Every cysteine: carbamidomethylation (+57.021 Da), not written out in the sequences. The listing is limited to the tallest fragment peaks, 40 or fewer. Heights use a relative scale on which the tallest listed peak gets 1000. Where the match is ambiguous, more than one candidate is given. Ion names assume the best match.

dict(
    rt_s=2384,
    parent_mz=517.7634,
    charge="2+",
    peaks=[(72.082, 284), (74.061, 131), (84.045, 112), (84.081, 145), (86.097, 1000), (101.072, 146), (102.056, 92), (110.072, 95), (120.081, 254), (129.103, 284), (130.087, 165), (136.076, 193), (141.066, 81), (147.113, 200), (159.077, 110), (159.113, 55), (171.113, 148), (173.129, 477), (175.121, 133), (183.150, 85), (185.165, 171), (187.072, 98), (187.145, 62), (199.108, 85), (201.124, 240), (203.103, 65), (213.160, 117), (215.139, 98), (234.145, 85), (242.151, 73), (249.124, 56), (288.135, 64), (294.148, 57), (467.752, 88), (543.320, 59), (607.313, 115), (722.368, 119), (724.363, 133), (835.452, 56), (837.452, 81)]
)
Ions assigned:
147.113	y1 +K
294.148	y2 +M[Oxidation]
607.313	y5 +AEL
187.072	b2 +AD
129.103	y1-H2O
130.087	y1-NH3
724.363	b7-NH3
159.077	a2
84.045	immonium E-H2O
84.081	immonium K-NH3
86.097	immonium L/I
101.072	immonium Q
102.056	immonium E
Interpretation: ADLQAELM[Oxidation]K
Match confidence: confident, 99%
Modifications: oxidation on M8 | Elemental formula: C43H75N11O16S | Theoretical neutral mass: 1033.5114 Da | Bonds covered: 4 of 8 | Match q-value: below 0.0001 | Source protein: Uncharacterized protein (Esi_0015_0135, D8LFM2) | Observed mass: 1033.512 Da

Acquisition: Source species: Ectocarpus siliculosus. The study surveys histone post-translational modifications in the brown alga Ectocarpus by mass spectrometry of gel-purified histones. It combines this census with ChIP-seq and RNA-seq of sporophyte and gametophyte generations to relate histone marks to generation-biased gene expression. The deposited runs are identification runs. Sample conditions: strain: Ec32; material: histones from isolated nuclei; extract: acid-extracted histones, SDS-PAGE gel band, protease digest. Cleaved with trypsin. For these measurements the instrument was Q Exactive HF-X and fragmentation was done by HCD.